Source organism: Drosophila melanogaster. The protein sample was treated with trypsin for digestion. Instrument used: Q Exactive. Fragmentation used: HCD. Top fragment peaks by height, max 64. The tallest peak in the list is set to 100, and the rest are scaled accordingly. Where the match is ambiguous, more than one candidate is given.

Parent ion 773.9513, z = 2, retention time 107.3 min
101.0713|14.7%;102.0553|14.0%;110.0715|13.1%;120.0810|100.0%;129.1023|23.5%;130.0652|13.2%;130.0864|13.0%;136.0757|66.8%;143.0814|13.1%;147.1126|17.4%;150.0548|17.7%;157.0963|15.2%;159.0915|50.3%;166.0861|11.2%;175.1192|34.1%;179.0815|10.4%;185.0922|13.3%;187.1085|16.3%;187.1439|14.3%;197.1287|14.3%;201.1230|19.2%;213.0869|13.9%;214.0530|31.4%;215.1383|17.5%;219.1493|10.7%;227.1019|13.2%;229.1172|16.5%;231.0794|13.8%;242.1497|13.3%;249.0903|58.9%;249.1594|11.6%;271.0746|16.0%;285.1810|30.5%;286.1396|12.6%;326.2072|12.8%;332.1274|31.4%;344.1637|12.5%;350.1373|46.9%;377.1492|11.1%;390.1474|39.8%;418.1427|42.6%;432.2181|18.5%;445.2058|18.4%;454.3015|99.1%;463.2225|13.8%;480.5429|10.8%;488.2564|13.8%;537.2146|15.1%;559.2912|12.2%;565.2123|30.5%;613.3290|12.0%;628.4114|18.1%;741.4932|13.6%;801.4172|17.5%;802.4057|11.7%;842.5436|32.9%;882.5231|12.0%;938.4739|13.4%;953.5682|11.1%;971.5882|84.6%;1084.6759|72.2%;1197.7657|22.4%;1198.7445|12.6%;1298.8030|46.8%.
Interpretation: TM[Oxidation]TLIETLLQLVR [confident, 99%]
Modifications: oxidation on M2 | Molecular formula: C68H123N17O21S | Monoisotopic mass: 1545.8800 Da | Mass error: +5.2 ppm | Cleavages seen: 8 of 12 | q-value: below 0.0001 | Precursor neutral mass: 1545.888 Da
Matched peaks:
ion	m/z
y1 +R	175.1192
y5	628.4114
y6 +L	741.4932
y7 +T	842.5436
y8 +E	971.5882
y9 +I	1084.6759
y10 +L	1197.7657
y11 +T	1298.8030
b2 +TM[Oxidation]	249.0903
b3 +T	350.1373
b4 +L	463.2225
y8-H2O	953.5682
b2-CH4SO	185.0922
b2-H2O	231.0794
b3-CH4SO	286.1396
b3-H2O	332.1274
b4-H2O	445.2058
internal LQLV	454.3015
imm Q	101.0713
imm E	102.0553